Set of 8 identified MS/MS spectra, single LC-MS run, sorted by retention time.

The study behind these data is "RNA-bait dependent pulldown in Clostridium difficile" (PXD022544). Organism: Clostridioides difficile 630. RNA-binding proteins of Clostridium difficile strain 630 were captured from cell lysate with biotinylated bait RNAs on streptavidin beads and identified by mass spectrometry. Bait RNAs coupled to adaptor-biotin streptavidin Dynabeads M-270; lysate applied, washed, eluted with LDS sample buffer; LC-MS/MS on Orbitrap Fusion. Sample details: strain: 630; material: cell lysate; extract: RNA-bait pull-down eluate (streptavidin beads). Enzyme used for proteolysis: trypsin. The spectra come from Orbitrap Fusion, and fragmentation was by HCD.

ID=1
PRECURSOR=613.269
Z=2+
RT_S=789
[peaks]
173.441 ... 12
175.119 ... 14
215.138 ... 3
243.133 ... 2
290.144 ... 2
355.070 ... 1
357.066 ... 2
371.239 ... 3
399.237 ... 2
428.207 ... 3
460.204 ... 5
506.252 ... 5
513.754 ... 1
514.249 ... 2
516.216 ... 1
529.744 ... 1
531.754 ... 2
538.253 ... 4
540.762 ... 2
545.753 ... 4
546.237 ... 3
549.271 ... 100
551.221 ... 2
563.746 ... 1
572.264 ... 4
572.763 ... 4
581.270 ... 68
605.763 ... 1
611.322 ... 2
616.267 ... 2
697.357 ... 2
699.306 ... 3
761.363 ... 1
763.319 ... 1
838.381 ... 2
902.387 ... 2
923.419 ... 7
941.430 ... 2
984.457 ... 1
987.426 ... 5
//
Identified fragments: 175.119 y1, 215.138 a2, 243.133 b2, 290.144 y2, 371.239 a3, 399.237 b3, 551.221 y4, 581.270 prec-CH4SO^2, 616.267 y5-CH4SO
Peptide: LERM[+15.9949]ENM[+15.9949]DR
Probability correct: 0.90
Calculated mass: 1224.5227 Da

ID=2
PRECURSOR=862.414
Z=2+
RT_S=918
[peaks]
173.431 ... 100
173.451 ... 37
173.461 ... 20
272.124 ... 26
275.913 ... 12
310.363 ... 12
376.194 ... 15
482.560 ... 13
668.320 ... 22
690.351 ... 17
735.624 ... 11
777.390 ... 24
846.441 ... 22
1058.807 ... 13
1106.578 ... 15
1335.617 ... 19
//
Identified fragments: 272.124 b3-H2O, 376.194 y3, 668.320 y12^2, 690.351 y6, 777.390 y7, 1335.617 y12
Peptide: TTSVNDSNKSSNISNR
Probability correct: 0.90
Calculated mass: 1722.8133 Da

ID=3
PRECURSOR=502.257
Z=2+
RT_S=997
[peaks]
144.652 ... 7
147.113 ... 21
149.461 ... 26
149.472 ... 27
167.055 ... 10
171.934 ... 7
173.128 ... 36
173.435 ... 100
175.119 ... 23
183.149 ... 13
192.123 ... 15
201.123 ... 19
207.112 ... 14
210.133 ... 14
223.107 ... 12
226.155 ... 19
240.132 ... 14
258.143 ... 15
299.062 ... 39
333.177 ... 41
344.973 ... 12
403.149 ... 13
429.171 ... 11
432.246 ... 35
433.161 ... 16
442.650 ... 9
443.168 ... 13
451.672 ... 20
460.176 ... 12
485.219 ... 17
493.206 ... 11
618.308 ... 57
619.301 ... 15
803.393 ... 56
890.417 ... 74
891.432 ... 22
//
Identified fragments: 147.113 y1, 173.128 a2, 201.123 b2, 240.132 b3-H2O, 258.143 b3, 333.177 y3, 432.246 y4, 618.308 y6, 803.393 y8, 890.417 y9
Peptide: LSGQGEVGEK
Probability correct: 0.99
Calculated mass: 1002.4982 Da

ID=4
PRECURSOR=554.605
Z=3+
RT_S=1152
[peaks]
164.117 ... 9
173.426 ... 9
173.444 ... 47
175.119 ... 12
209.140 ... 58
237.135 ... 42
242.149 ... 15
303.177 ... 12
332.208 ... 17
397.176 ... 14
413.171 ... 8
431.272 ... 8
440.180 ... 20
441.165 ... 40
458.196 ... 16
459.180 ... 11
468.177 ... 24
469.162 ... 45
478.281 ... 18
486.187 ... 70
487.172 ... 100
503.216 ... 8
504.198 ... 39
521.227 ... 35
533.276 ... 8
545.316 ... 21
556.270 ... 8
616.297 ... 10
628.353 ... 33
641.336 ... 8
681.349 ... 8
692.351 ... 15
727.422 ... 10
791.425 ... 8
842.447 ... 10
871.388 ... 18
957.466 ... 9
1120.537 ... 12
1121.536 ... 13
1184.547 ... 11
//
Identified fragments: 175.119 y1, 209.140 a2, 237.135 b2, 303.177 y2, 332.208 b3-H2O, 431.272 y3, 478.281 b4, 533.276 prec-CH4SO^3, 545.316 y4, 628.353 y5-CH4SO, 641.336 b5, 692.351 y5, 727.422 y6-CH4SO, 791.425 y6, 842.447 y7-CH4SO, 871.388 b7, 1120.537 y9-CH4SO, 1121.536 y9-CH4SO isotope, 1184.547 y9
Peptide: HVLQYDDVM[+15.9949]NKQR
Probability correct: 0.99
Calculated mass: 1660.7991 Da

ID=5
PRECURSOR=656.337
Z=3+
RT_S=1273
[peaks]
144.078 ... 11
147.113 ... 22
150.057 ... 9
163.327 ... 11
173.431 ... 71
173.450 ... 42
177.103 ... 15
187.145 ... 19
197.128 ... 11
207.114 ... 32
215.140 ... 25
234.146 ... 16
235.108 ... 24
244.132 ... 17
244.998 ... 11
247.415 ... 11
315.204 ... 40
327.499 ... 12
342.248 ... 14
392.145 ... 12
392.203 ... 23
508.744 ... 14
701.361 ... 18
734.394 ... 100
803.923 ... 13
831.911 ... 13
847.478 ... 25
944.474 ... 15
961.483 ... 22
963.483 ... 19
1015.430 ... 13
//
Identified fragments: 147.113 y1, 187.145 a2, 197.128 b2-H2O, 215.140 b2, 315.204 y3, 701.361 b13^2, 734.394 y7, 847.478 y8
Peptide: ITM[+15.9949]ADESIDKLPANHPAK
Probability correct: 0.90
Calculated mass: 1965.9830 Da

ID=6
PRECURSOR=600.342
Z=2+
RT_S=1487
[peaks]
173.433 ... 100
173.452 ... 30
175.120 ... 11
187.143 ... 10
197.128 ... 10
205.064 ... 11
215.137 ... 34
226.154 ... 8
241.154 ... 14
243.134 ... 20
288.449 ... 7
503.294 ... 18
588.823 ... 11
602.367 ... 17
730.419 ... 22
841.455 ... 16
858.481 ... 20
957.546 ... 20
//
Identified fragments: 175.120 y1, 215.137 a2, 243.134 b2, 503.294 y4, 602.367 y5, 730.419 y6, 841.455 y7-NH3, 858.481 y7, 957.546 y8
Peptide: EIVQQVTLNR
Probability correct: 0.99
Calculated mass: 1198.6670 Da

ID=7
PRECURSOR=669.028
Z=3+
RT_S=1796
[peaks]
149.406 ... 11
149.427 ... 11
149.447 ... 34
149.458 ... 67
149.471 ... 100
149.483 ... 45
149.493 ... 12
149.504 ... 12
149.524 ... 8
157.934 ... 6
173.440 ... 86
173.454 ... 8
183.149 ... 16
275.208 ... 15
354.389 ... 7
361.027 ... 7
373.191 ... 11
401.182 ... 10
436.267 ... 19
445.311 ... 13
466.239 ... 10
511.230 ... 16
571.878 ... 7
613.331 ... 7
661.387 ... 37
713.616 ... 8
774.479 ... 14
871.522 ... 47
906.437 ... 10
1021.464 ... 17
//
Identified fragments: 275.208 y2, 373.191 a3, 401.182 b3, 436.267 y8^2, 445.311 y4, 511.230 b8^2, 661.387 y6, 774.479 y7, 871.522 y8, 906.437 b7, 1021.464 b8
Peptide: [+42.0106]-MNITKFEDLPISEGIKK
Probability correct: 0.99
Calculated mass: 2004.0602 Da

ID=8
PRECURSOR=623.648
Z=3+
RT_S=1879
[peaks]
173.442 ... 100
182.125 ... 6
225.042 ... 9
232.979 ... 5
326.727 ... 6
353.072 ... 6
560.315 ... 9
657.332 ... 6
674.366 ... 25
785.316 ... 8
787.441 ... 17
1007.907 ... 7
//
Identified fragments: 560.315 y5, 657.332 y6-NH3, 674.366 y6, 785.316 b7, 787.441 y7
Peptide: QGM[+15.9949]HDSLPSILNSALNR
Probability correct: 0.90
Calculated mass: 1867.9210 Da